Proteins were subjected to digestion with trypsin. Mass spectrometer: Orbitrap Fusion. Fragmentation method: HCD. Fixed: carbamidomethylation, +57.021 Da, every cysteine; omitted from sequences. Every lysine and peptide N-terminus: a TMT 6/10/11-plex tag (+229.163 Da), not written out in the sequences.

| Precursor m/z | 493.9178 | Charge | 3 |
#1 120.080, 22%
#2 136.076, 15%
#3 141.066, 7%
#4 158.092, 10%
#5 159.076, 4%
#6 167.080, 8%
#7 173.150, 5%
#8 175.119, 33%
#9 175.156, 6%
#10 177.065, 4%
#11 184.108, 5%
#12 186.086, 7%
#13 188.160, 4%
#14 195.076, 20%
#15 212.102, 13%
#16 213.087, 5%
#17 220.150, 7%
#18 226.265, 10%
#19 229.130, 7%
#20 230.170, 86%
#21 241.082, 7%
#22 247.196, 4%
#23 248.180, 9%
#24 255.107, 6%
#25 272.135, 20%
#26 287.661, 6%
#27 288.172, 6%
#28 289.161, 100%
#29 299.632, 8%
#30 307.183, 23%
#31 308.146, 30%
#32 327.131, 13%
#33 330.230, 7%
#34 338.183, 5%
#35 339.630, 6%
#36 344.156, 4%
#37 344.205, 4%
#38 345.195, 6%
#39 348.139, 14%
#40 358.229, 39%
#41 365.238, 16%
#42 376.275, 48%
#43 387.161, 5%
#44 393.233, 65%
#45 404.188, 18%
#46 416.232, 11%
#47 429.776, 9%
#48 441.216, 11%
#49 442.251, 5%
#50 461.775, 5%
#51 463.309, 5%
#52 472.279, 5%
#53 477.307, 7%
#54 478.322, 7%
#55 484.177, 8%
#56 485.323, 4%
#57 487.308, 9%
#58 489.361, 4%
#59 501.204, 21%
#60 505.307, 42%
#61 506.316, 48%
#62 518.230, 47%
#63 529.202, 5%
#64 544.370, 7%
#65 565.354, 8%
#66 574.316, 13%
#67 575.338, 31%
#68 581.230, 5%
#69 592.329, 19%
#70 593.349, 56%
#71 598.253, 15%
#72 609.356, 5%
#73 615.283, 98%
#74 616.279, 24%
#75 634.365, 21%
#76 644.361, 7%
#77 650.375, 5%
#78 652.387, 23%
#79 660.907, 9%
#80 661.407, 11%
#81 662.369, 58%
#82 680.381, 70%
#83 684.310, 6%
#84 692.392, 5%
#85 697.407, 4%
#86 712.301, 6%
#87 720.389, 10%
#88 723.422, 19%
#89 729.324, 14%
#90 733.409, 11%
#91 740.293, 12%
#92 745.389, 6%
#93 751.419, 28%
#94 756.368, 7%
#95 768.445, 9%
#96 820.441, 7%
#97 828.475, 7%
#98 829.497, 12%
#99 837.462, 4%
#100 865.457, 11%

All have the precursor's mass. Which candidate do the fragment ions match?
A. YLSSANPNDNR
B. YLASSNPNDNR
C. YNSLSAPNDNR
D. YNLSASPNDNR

Chosen: A (YLSSANPNDNR). How many b and y ions does each candidate match? 13 for A, 11 for B, 8 for C and 8 for D.

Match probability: 99%
Ion assignments: 136.076 is immonium Y, 141.066 is internal SA-H2O, 158.092 is y1-NH3, 159.076 is internal SA, 175.119 is y1, 184.108 is internal NP-CO, 186.086 is internal AN, 212.102 is internal NP, 230.170 is tag ion, 272.135 is y2-NH3, 289.161 is y2, 299.632 is y5-NH3++, 308.146 is y5++, 327.131 is internal PND, 365.238 is a1, 387.161 is y3-NH3, 393.233 is b1, 404.188 is y3, 478.322 is a2, 501.204 is y4-NH3, 506.316 is b2, 518.230 is y4, 565.354 is a3, 575.338 is b3-H2O, 593.349 is b3, 598.253 is y5-NH3, 615.283 is y5, 652.387 is a4, 662.369 is b4-H2O, 680.381 is b4, 712.301 is y6-NH3, 723.422 is a5, 729.324 is y6, 733.409 is b5-H2O, 751.419 is b5, 837.462 is a6, 865.457 is b6